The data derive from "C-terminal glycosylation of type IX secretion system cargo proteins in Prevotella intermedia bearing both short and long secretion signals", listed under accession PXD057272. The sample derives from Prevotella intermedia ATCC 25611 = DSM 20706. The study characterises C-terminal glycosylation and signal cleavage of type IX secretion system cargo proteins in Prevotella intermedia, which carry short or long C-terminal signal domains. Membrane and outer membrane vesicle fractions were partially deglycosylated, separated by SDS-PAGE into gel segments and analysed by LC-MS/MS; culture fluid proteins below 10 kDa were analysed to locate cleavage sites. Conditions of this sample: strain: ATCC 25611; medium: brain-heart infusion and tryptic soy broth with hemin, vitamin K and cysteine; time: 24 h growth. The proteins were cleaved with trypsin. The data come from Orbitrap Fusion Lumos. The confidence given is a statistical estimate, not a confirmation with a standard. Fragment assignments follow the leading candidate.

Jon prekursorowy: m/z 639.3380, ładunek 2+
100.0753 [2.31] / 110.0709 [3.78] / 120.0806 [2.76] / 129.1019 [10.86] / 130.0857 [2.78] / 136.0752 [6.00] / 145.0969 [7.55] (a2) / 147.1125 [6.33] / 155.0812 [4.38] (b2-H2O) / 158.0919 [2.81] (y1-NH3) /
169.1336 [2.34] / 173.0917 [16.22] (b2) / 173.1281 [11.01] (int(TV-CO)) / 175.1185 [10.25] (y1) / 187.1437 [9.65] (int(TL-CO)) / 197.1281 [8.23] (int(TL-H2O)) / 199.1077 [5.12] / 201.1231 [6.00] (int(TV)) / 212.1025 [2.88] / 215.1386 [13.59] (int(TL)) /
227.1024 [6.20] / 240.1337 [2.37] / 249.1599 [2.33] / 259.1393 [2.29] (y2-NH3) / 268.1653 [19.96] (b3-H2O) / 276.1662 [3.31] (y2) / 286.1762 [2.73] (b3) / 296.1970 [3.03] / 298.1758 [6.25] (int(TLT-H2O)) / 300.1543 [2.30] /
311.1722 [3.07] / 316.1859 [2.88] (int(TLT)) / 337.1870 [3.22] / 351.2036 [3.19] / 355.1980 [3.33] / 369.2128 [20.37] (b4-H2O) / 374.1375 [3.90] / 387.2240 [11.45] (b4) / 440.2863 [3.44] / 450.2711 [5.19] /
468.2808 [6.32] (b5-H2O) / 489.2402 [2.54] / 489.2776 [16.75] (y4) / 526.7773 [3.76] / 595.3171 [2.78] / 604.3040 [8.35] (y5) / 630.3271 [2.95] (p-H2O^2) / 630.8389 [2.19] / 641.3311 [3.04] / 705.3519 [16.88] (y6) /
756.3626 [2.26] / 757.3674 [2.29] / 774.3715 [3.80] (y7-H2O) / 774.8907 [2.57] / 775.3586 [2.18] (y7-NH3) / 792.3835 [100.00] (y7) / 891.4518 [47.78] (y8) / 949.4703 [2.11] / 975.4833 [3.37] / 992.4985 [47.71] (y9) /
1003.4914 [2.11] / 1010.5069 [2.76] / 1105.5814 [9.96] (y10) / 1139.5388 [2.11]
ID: ATLTVSTDNVTR
Assignment confidence: 99%
Mods: none | Chemical formula: C52H92N16O21 | Calculated mass: 1276.6623 Da | Share of listed intensity explained: 78% | Residues whose order the peaks leave open: A1-T2, N9-V10